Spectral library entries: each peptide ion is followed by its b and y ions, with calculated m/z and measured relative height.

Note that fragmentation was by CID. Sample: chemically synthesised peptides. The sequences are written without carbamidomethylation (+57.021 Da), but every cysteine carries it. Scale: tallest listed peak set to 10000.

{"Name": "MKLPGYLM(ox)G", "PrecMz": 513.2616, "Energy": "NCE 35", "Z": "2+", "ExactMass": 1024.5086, "mzs": [223.075, 260.143, 336.159, 373.227, 447.741, 470.280, 475.746, 499.222, 527.301, 556.244, 653.296, 690.364, 766.380, 803.448, 894.475, 950.484], "intensities": [785, 3135, 1956, 5576, 92, 523, 4529, 257, 227, 554, 10000, 2073, 4055, 1335, 952, 13], "annotation": ["y2", "b2", "y3", "b3", "y8++", "b4", "b8++", "y4", "b5", "y5", "y6", "b6", "y7", "b7", "y8", "b8"]}

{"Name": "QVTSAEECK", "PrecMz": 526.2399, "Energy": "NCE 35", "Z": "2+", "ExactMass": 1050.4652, "mzs": [228.134, 283.118, 307.143, 329.182, 362.153, 412.676, 436.186, 462.211, 487.251, 565.229, 616.294, 636.266, 723.298, 745.336, 824.345, 905.367, 923.414], "intensities": [1611, 432, 4133, 862, 266, 4956, 5806, 2878, 1506, 10000, 694, 8569, 7915, 829, 7466, 2362, 2783], "annotation": ["b2", "y4++", "y2", "b3", "y6++", "y7++", "y3", "y8++", "b5", "y4", "b6", "y5", "y6", "b7", "y7", "b8", "y8"]}

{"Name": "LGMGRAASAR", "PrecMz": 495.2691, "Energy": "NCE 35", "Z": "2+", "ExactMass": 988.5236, "mzs": [171.113, 175.119, 238.135, 246.156, 258.142, 302.153, 316.185, 329.179, 333.188, 344.696, 359.175, 404.225, 408.213, 410.216, 438.727, 475.262, 515.276, 586.313, 631.363, 657.350, 688.385, 744.382, 815.419, 819.425, 876.447], "intensities": [575, 3672, 100, 451, 385, 199, 772, 446, 1265, 738, 552, 2659, 657, 1439, 1566, 10000, 2109, 1174, 465, 2400, 285, 1387, 7344, 108, 44], "annotation": ["b2", "y1", "y5++", "y2", "b5++", "b3", "y6++", "b7++", "y3", "y7++", "b4", "y4", "b9++", "y8++", "y9++", "y5", "b5", "b6", "y6", "b7", "y7", "b8", "b9", "y8", "y9"]}

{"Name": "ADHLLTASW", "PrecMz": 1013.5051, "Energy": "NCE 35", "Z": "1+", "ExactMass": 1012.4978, "mzs": [324.130, 363.166, 437.214, 464.214, 550.298, 577.298, 651.346, 690.382, 722.383, 809.415, 827.441, 942.468], "intensities": [679, 14, 1638, 55, 3853, 220, 3882, 275, 9180, 10000, 3215, 74], "annotation": ["b3", "y3", "b4", "y4", "b5", "y5", "b6", "y6", "b7", "b8", "y7", "y8"]}

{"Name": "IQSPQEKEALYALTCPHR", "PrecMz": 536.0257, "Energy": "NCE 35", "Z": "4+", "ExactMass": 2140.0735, "mzs": [156.593, 175.119, 205.119, 224.108, 242.150, 261.803, 285.134, 285.482, 312.178, 329.182, 335.658, 339.836, 377.531, 392.200, 401.210, 406.219, 409.231, 426.235, 427.719, 506.259, 509.250, 529.936, 554.293, 562.801, 565.792, 569.261, 572.623, 601.311, 644.333, 656.328, 665.832, 676.670, 679.851, 683.336, 729.880, 736.393, 783.393, 786.917, 794.401, 811.431, 854.430, 858.430, 866.932, 906.957, 915.459, 940.473, 950.473, 1011.511, 1017.493, 1124.595, 1130.578, 1201.615, 1287.658, 1358.695], "intensities": [32, 320, 114, 70, 2137, 227, 217, 217, 271, 504, 815, 275, 151, 544, 114, 130, 2883, 59, 665, 476, 1781, 379, 406, 476, 433, 1941, 509, 638, 1111, 363, 1731, 3931, 2737, 10000, 211, 552, 741, 163, 269, 138, 500, 119, 40, 142, 34, 34, 24, 116, 135, 112, 3, 5, 4, 6], "annotation": ["y2++", "y1", "y3++", "y5+++", "b2", "y6+++", "y4++", "y7+++", "y2", "b3", "y5++", "y8+++", "y9+++", "y6++", "y10+++", "b7++", "y3", "b4", "y7++", "b9++", "y8++", "y13+++", "b5", "b10++", "y9++", "y4", "y14+++", "y10++", "b11++", "b17+++", "y11++", "y17+++", "b12++", "b6", "y12++", "b13++", "y6", "b14++", "y13++", "b7", "y7", "y14++", "b15++", "y15++", "b16++", "b8", "y16++", "b9", "y8", "b10", "y9", "y10", "b11", "b12"]}

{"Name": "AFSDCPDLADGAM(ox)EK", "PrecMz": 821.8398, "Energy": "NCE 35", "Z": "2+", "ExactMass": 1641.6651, "mzs": [276.155, 306.145, 369.160, 421.172, 423.191, 483.216, 494.228, 531.742, 551.249, 581.202, 611.758, 666.276, 669.271, 678.255, 712.787, 737.313, 786.321, 793.282, 850.398, 906.366, 965.424, 977.403, 1062.477, 1092.430, 1149.452, 1220.489, 1222.508, 1337.535, 1367.524, 1424.567, 1496.567], "intensities": [206, 219, 45, 357, 387, 17, 279, 242, 1434, 2056, 2312, 6704, 323, 181, 2023, 4319, 703, 701, 1196, 1754, 424, 3401, 10000, 930, 233, 315, 1661, 605, 209, 681, 267], "annotation": ["y2", "b3", "y7++", "b4", "y3", "y9++", "y4", "y10++", "y5", "b5", "y11++", "y6", "y12++", "b6", "y13++", "y7", "y14++", "b7", "y8", "b8", "y9", "b9", "y10", "b10", "b11", "b12", "y11", "y12", "b13", "y13", "b14"]}

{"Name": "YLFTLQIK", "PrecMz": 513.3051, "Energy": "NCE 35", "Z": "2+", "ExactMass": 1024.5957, "mzs": [147.113, 251.173, 260.197, 277.155, 375.231, 388.255, 424.223, 431.773, 501.340, 525.271, 602.387, 638.355, 749.456, 766.413, 862.540, 879.497], "intensities": [31, 16, 221, 3667, 329, 448, 771, 178, 555, 118, 1519, 230, 10000, 197, 284, 295], "annotation": ["y1", "y4++", "y2", "b2", "y6++", "y3", "b3", "y7++", "y4", "b4", "y5", "b5", "y6", "b6", "y7", "b7"]}

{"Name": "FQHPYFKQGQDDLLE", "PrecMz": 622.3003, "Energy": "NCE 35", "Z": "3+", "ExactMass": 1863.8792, "mzs": [207.100, 261.145, 276.134, 337.158, 374.229, 410.692, 413.193, 489.255, 510.246, 523.262, 538.769, 596.796, 604.282, 631.309, 673.309, 678.328, 688.823, 726.854, 732.341, 746.336, 789.362, 795.383, 802.878, 820.378, 859.413, 859.420, 917.421, 948.473, 1045.516, 1076.531, 1133.553, 1192.584, 1261.611, 1376.638], "intensities": [2, 482, 57, 18, 41, 22, 131, 47, 46, 93, 67, 61, 467, 106, 80, 16, 143, 134, 28, 262, 84, 213, 3245, 157, 10000, 10000, 68, 23, 54, 8, 2, 16, 3, 1], "annotation": ["b3++", "y2", "b2", "b5++", "y3", "b6++", "b3", "y4", "b4", "y9++", "b8++", "y10++", "y5", "b10++", "b5", "y11++", "b11++", "y12++", "y6", "b12++", "y7", "y13++", "b13++", "b6", "y14++", "b14++", "y8", "b7", "y9", "b8", "b9", "y10", "b10", "b11"]}

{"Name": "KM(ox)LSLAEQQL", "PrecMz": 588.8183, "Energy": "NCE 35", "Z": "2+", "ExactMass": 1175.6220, "mzs": [260.160, 276.138, 295.173, 330.691, 388.219, 389.222, 395.212, 459.242, 476.254, 517.262, 523.271, 588.299, 589.338, 660.375, 701.383, 788.415, 789.417, 901.499, 917.476, 1045.535, 1048.534], "intensities": [1038, 260, 11, 193, 953, 1326, 901, 2144, 1401, 914, 10000, 5, 6, 4448, 643, 940, 4543, 470, 3445, 281, 48], "annotation": ["y2", "b2", "b5++", "b6++", "y3", "b3", "b7++", "b8++", "b4", "y4", "b9++", "y5", "b5", "b6", "y6", "y7", "b7", "y8", "b8", "b9", "y9"]}

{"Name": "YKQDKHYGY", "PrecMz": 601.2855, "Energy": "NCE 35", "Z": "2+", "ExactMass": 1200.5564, "mzs": [182.081, 239.103, 270.116, 292.166, 400.706, 402.166, 420.224, 455.706, 482.238, 510.749, 519.754, 535.251, 539.225, 663.346, 667.320, 782.347, 800.405, 910.405, 963.468, 1020.490, 1038.500], "intensities": [372, 706, 50, 4221, 561, 3074, 2429, 115, 10000, 7627, 6113, 4321, 6060, 3965, 4231, 9980, 2323, 6211, 754, 115, 445], "annotation": ["y1", "y2", "y4++", "b2", "b6++", "y3", "b3", "y7++", "b7++", "b8++", "y8++", "b4", "y4", "b5", "y5", "y6", "b6", "y7", "b7", "b8", "y8"]}

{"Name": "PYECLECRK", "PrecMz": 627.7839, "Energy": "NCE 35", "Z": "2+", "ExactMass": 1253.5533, "mzs": [261.123, 303.214, 353.189, 390.166, 433.205, 463.245, 497.726, 550.197, 554.731, 579.258, 592.287, 663.281, 705.371, 792.323, 865.402, 952.354, 994.444, 1108.455, 1157.508], "intensities": [5142, 1157, 87, 3469, 895, 7329, 5132, 2241, 3853, 9038, 6274, 1454, 6519, 4490, 9116, 756, 10000, 1790, 2715], "annotation": ["b2", "y2", "y5++", "b3", "y6++", "y3", "y7++", "b4", "b8++", "y8++", "y4", "b5", "y5", "b6", "y6", "b7", "y7", "b8", "y8"]}